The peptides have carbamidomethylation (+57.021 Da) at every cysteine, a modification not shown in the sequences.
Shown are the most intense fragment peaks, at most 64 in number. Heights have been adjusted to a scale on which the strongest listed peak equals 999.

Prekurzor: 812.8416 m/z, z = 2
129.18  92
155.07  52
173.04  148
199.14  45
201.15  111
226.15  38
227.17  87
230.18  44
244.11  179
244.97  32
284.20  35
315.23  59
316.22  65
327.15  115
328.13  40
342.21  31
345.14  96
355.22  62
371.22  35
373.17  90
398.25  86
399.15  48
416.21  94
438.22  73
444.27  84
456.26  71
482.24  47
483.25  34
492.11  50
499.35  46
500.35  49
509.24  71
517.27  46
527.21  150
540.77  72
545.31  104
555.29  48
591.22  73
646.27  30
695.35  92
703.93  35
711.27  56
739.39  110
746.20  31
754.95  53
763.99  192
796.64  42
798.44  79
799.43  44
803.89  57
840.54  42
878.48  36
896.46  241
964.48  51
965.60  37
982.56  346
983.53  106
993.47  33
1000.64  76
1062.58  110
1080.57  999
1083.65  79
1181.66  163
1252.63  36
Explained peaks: [(244.11, "y2-H3PO4+"), (342.21, "y2+"), (345.14, "y3-H3PO4+"), (398.25, "y7-H3PO4++"), (416.21, "y4-H3PO4+"), (545.31, "y5-H3PO4+"), (695.35, "y12-H2O++"), (763.99, "precursor-H3PO4++"), (803.89, "precursor-H2O++"), (982.56, "b9+"), (983.53, "b9+ M+1"), (1181.66, "y11-H3PO4+")]
Call: CGQLDSALHEATS(ph)R
Estimated confidence: 0.80
Close rivals: CGQLDSALHEAT(ph)SR [0.05]
Same sequence; the site is what is uncertain.
Precursor neutral mass: 1623.669 Da

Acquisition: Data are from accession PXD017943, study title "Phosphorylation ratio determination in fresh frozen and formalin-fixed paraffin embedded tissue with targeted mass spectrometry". In terms of species, the sample is from Homo sapiens. Recorded for this sample: material: fresh frozen brain tissue; clinical group: glioblastoma multiforme. The instrument used was Orbitrap Fusion Lumos. Fragment m/z values are accurate only to about 0.5.